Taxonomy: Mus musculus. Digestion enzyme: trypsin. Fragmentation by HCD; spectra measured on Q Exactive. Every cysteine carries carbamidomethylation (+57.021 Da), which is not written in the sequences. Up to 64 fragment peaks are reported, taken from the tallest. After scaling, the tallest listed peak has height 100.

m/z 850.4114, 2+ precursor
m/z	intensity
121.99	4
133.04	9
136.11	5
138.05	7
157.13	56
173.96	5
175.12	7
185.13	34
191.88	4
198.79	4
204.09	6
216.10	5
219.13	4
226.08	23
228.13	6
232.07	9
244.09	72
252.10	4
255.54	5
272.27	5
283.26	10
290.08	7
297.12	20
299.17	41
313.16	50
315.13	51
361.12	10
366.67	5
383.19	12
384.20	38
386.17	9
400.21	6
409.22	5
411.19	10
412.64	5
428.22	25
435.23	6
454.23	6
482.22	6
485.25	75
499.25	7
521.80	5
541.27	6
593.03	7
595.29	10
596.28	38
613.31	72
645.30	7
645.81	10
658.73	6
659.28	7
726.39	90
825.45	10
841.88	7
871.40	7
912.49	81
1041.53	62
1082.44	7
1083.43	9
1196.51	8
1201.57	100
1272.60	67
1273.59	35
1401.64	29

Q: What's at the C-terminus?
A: Lysine (K).

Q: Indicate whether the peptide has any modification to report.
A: Yes, this peptide has a heavy SILAC label on K15.

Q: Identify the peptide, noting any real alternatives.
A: ALNEACESVIQTACK(+6.02)
Assignment confidence: firm

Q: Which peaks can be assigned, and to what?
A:
133.04 → imm C(cam)
136.11 → y1-NH3
157.13 → a2
185.13 → b2
216.10 → internal-NE-CO
226.08 → internal-NE-H2O
228.13 → internal-LN
232.07 → internal-AC
244.09 → internal-NE
290.08 → internal-CE
297.12 → internal-NEA-H2O
299.17 → b3
313.16 → y2
315.13 → internal-NEA
361.12 → internal-EAC
384.20 → y3
411.19 → b4-NH3
428.22 → b4
482.22 → b5-NH3
485.25 → y4
499.25 → b5
595.29 → y5-H2O
596.28 → y5-NH3
613.31 → y5
659.28 → b6
726.39 → y6
825.45 → y7
841.88 → precursor-NH3++
912.49 → y8
1041.53 → y9
1201.57 → y10
1272.60 → y11
1401.64 → y12